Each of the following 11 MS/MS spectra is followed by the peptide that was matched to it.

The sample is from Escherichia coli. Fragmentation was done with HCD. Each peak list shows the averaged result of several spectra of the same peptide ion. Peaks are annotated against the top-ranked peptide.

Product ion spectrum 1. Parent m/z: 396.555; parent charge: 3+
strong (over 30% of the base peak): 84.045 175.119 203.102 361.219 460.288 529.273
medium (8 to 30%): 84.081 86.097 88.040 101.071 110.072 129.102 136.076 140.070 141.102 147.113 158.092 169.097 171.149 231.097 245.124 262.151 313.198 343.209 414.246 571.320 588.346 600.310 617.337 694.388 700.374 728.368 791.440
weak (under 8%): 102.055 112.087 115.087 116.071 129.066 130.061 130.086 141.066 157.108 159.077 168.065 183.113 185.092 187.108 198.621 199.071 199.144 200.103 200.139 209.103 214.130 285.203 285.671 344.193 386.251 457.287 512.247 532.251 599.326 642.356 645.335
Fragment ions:
175.119,y1+
262.151,y2+
361.219,y3+
460.288,y4+
588.346,y5+
214.130,b2+
313.198,b3+
414.246,b4+
529.273,b5+
600.310,b6+
728.368,b7+
157.108,y1-H2O+
158.092,y1-NH3+
245.124,y2-NH3+
343.209,y3-H2O+
344.193,y3-NH3+
571.320,y5-NH3+
285.671,y5-H2O++
642.356,y6-NH3+
198.621,b4-H2O++
512.247,b5-NH3+
285.203,a3+
386.251,a4+
700.374,a7+
169.097,int VS-H2O
171.149,int VV-CO
187.108,int VS
199.144,int VV
200.103,int AQ
84.045,immonium Q-NH3
88.040,immonium D
101.071,immonium Q
112.087,immonium R-NH3
Interpretation: RGVTDAQVVSR, 99%
Mods: none; Matched intensity: 66%; Taxon: Escherichia coli

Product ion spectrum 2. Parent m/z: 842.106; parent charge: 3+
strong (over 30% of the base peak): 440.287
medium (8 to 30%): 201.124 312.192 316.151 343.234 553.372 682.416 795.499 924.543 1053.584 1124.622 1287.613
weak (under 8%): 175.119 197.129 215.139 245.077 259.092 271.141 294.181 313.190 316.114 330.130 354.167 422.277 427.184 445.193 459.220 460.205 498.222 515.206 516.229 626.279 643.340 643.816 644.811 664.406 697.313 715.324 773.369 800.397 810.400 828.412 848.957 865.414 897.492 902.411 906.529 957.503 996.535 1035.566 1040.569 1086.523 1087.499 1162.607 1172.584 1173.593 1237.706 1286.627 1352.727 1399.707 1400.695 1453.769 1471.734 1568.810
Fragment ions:
343.234,y3+
440.287,y4+
553.372,y5+
682.416,y6+
795.499,y7+
924.543,y8+
1053.584,y9+
1124.622,y10+
1237.706,y11+
1352.727,y12+
1453.769,y13+
1568.810,y14+
848.957,y15++
1040.569,y19++
1162.607,y21++
201.124,b2+
316.151,b3+
445.193,b4+
516.229,b5+
715.324,b7+
828.412,b8+
1172.584,b11+
1287.613,b12+
1400.695,b13+
1471.734,b14+
865.414,b16++
422.277,y4-H2O+
664.406,y6-H2O+
906.529,y8-H2O+
1035.566,y9-H2O+
996.535,y18-NH3++
427.184,b4-H2O+
498.222,b5-H2O+
626.279,b6-H2O+
697.313,b7-H2O+
810.400,b8-H2O+
197.129,int PV
245.077,int DE
259.092,int EE
271.141,int AQA
294.181,int PPV
313.190,int QAI
316.114,int DEA
330.130,int AEE
460.205,int KN[Deamidated]TD
1173.593,b11+ isotope
Interpretation: SLDEAQAIKN[Deamidated]TDIAEELELPPVK, 99%
Mods: deamidation on N10; Matched intensity: 84%; Taxon: Escherichia coli

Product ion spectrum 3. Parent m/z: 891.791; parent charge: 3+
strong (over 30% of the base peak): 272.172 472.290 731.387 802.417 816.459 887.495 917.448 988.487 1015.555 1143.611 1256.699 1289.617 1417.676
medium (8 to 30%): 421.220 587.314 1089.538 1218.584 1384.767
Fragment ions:
272.172,y2+
472.290,y4+
587.314,y5+
816.459,y7+
887.495,y8+
1015.555,y9+
1143.611,y10+
1256.699,y11+
1384.767,y12+
421.220,b3+
731.387,b6+
802.417,b7+
917.448,b8+
988.487,b9+
1089.538,b10+
1218.584,b11+
1289.617,b12+
1417.676,b13+
Interpretation: RYTPNVADATEAQIQQATKDSIPR, 99%
Mods: none; Matched intensity: 100%; Taxon: Escherichia coli

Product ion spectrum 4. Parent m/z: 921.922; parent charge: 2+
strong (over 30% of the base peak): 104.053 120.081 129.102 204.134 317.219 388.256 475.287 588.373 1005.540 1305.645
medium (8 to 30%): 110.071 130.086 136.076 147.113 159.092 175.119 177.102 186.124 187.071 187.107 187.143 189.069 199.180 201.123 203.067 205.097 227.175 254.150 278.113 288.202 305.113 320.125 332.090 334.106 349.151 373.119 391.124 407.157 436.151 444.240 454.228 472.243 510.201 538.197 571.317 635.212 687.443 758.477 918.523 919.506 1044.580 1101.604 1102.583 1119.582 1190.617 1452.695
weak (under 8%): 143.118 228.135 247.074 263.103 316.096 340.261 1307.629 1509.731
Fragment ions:
147.113,y1+
204.134,y2+
317.219,y3+
388.256,y4+
475.287,y5+
588.373,y6+
687.443,y7+
758.477,y8+
1005.540,y10+
1119.582,y11+
1190.617,y12+
1305.645,y13+
1509.731,y15+
203.067,b2+
334.106,b3+
391.124,b4+
538.197,b5+
129.102,y1-H2O+
130.086,y1-NH3+
186.124,y2-H2O+
187.107,y2-NH3+
316.096,b3-H2O+
373.119,b4-H2O+
635.212,b6-H2O+
510.201,a5+
177.102,int GF-CO
187.071,int DA
189.069,int MG
201.123,int LS
205.097,int GF
247.074,int DM
263.103,int FD
320.125,int GFD
104.053,immonium M
120.081,immonium F
Interpretation: SDMGFDANSC[Carbamidomethyl]AVLSAIGK, 99%
Mods: carbamidomethylation on C10; Matched intensity: 72%; Taxon: Escherichia coli

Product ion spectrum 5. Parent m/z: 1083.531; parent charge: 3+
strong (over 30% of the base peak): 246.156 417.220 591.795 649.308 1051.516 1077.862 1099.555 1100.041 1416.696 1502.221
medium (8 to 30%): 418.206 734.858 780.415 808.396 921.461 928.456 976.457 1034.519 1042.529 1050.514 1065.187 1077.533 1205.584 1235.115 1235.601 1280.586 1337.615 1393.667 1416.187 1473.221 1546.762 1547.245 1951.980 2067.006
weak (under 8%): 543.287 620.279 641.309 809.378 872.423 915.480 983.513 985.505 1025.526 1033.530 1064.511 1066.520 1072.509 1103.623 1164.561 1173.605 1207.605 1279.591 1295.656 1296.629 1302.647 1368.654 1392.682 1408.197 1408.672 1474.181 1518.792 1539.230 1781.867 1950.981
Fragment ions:
246.156,y2+
417.220,y4+
808.396,y7+
921.461,y8+
1050.514,y9+
1280.586,y11+
1393.667,y12+
1781.867,y15+
1951.980,y17+
2067.006,y18+
1235.115,y21++
1473.221,y25++
1546.762,y26++
780.415,b6+
591.795,b9++
649.308,b10++
928.456,b15++
1042.529,b17++
1100.041,b18++
1164.561,b19++
1302.647,b21++
1416.696,b23++
1502.221,b25++
809.378,y14-NH3++
1416.187,y24-NH3++
1279.591,b10-H2O+
1950.981,b16-H2O+
1408.197,b23-NH3++
1077.533,precursor-H2O+++
1077.862,precursor-NH3+++
1235.601,y21++ isotope
1547.245,y26++ isotope
Interpretation: RFPLHEMRDDVAFQIIN[Deamidated]DELYLDGNAR, 95%
Mods: deamidation on N17; Matched intensity: 72%

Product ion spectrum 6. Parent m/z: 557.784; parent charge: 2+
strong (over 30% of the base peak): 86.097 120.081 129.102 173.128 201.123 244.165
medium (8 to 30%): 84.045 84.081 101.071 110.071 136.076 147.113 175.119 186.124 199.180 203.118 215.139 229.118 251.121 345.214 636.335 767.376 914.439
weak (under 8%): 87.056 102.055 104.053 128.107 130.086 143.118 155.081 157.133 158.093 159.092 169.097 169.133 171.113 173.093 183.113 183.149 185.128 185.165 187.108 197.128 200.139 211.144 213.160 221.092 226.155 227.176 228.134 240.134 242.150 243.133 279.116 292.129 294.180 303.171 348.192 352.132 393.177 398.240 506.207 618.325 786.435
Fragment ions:
147.113,y1+
244.165,y2+
345.214,y3+
636.335,y6+
767.376,y7+
914.439,y8+
201.123,b2+
348.192,b3+
129.102,y1-H2O+
130.086,y1-NH3+
226.155,y2-H2O+
398.240,y4-H2O+
618.325,y6-H2O+
183.113,b2-H2O+
173.128,a2+
155.081,int AT-H2O
173.093,int AT
221.092,int GY
251.121,int FM-CO
279.116,int FM
292.129,int GYA
352.132,int MGY
393.177,int GYAT
84.081,immonium K-NH3
86.097,immonium L/I
104.053,immonium M
120.081,immonium F
136.076,immonium Y
Interpretation: SLFMGYATPK, 99%
Mods: none; Matched intensity: 71%; Taxon: Escherichia coli

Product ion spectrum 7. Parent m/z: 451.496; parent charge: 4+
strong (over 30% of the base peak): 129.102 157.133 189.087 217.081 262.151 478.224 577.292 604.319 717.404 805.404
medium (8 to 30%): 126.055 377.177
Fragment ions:
262.151,y2+
377.177,y3+
478.224,y4+
577.292,y5+
805.404,y7+
217.081,b2+
Interpretation: SEIGRLDVKDIVTDSR, 90%
Mods: none; Matched intensity: 51%; Taxon: Escherichia coli

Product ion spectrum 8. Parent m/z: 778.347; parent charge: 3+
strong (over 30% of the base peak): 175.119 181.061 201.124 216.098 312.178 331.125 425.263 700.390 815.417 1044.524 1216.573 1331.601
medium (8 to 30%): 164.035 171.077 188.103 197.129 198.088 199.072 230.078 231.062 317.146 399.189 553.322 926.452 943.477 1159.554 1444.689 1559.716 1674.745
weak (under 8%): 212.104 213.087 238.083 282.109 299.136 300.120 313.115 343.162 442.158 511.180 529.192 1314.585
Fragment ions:
175.119,y1+
312.178,y2+
425.263,y3+
553.322,y4+
700.390,y5+
815.417,y6+
943.477,y7+
1044.524,y8+
1159.554,y9+
1216.573,y10+
1331.601,y11+
1444.689,y12+
1559.716,y13+
1674.745,y14+
216.098,b2+
317.146,b3+
926.452,y7-NH3+
1314.585,y11-NH3+
198.088,b2-H2O+
199.072,b2-NH3+
299.136,b3-H2O+
300.120,b3-NH3+
529.192,b5-NH3+
188.103,a2+
230.078,int ND
231.062,int DD
313.115,int TND-H2O
331.125,int TND
343.162,int NDL
Interpretation: SQTNDLDDLDGDTQDFQIHR, 99%
Mods: none; Matched intensity: 83%; Taxon: Escherichia coli

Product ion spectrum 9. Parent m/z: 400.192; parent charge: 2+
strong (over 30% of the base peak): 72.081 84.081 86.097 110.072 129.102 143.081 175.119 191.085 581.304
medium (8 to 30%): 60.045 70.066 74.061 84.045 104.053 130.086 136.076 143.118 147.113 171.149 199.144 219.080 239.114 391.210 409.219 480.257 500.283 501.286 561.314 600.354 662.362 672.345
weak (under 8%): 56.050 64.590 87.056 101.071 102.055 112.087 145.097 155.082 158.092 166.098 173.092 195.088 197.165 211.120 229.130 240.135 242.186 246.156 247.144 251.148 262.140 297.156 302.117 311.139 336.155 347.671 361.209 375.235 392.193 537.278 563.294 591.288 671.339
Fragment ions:
175.119,y1+
246.156,y2+
409.219,y3+
480.257,y4+
581.304,y5+
219.080,b2+
158.092,y1-NH3+
229.130,y2-NH3+
391.210,y3-H2O+
392.193,y3-NH3+
563.294,y5-H2O+
347.671,y6-H2O++
302.117,b3-H2O+
60.045,a1+
191.085,a2+
336.155,int TAY
74.061,immonium T
104.053,immonium M
112.087,immonium R-NH3
136.076,immonium Y
Interpretation: SMTAYAR, 99%
Mods: none; Matched intensity: 35%; Taxon: Escherichia coli

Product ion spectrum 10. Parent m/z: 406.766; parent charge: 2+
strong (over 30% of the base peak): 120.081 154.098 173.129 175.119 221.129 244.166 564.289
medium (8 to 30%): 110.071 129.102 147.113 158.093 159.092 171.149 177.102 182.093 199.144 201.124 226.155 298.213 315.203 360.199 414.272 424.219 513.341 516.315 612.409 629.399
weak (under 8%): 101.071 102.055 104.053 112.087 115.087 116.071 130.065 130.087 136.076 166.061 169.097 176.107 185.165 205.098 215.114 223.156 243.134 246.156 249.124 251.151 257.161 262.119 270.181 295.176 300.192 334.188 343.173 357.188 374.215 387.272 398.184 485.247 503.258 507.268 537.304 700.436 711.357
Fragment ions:
147.113,y1+
244.166,y2+
315.203,y3+
414.272,y4+
513.341,y5+
612.409,y6+
201.124,b2+
300.192,b3+
129.102,y1-H2O+
130.087,y1-NH3+
226.155,y2-H2O+
173.129,a2+
270.181,int VVA
298.213,int VVV
Interpretation: SLVVVAPK, 99%
Mods: none; Matched intensity: 38%; Taxon: Escherichia coli

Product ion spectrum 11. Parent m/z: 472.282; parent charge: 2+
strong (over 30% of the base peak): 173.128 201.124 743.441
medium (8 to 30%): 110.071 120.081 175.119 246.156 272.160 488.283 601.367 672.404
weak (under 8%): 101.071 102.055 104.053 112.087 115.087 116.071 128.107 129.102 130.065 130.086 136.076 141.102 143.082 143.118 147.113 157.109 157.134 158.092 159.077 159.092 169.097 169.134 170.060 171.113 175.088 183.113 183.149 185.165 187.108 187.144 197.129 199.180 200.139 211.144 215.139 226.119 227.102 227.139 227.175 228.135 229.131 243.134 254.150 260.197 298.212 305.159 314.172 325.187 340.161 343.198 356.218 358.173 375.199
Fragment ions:
175.119,y1+
246.156,y2+
375.199,y3+
488.283,y4+
601.367,y5+
672.404,y6+
743.441,y7+
201.124,b2+
272.160,b3+
343.198,b4+
157.109,y1-H2O+
158.092,y1-NH3+
229.131,y2-NH3+
358.173,y3-NH3+
183.113,b2-H2O+
254.150,b3-H2O+
325.187,b4-H2O+
173.128,a2+
115.087,int AA-CO
143.082,int AA
199.180,int IL-CO
215.139,int LE-CO
227.175,int IL
243.134,int LE
298.212,int AIL
314.172,int LEA
356.218,int ILE
102.055,immonium E
112.087,immonium R-NH3
Interpretation: SLAAILEAR, 99%
Mods: none; Matched intensity: 76%; Taxon: Escherichia coli